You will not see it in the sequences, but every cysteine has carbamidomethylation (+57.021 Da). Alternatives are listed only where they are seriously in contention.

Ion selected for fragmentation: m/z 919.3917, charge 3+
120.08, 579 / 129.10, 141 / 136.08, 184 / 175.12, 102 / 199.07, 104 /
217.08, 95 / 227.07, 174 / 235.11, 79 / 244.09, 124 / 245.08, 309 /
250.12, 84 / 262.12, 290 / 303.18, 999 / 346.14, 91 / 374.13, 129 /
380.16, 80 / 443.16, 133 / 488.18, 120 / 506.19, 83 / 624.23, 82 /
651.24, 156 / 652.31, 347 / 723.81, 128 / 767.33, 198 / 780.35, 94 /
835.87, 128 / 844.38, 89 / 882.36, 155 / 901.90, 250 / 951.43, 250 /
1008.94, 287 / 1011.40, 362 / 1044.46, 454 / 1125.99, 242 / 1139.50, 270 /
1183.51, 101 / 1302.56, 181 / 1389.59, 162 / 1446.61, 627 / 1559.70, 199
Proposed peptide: EDFNYADVDQLGSYKEDDSFDQR
Conf.: secure, 99%
Mods: none
Monoisotopic mass: 2755.1522 Da
Error: +0.4 ppm
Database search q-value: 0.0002
Measured neutral mass: 2755.153 Da
Fragment ions:
120.08 → imm. F
136.08 → imm. Y
175.12 → y1
217.08 → a2
227.07 → b2-H2O
235.11 → int. YA
244.09 → int. DQ
245.08 → b2
262.12 → int. FN
303.18 → y2
374.13 → b3-H2O
488.18 → b4-H2O
506.19 → b4
651.24 → b5-H2O
652.31 → y5
723.81 → y12^2
767.33 → y6
780.35 → y13^2
835.87 → y14-NH3^2
844.38 → y14^2
882.36 → y7
901.90 → y15^2
951.43 → y16^2
1008.94 → y17^2
1011.40 → y8
1044.46 → y18^2
1125.99 → y19^2
1139.50 → y9
1302.56 → y10
1389.59 → y11
1446.61 → y12
1559.70 → y13

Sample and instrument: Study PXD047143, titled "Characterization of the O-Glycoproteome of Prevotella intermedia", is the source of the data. The sample is from Prevotella intermedia ATCC 25611 = DSM 20706. Experimental condition: strain: ATCC 25611. Enzymatic digestion was performed using trypsin. Run on Orbitrap Fusion Lumos, fragmented with HCD.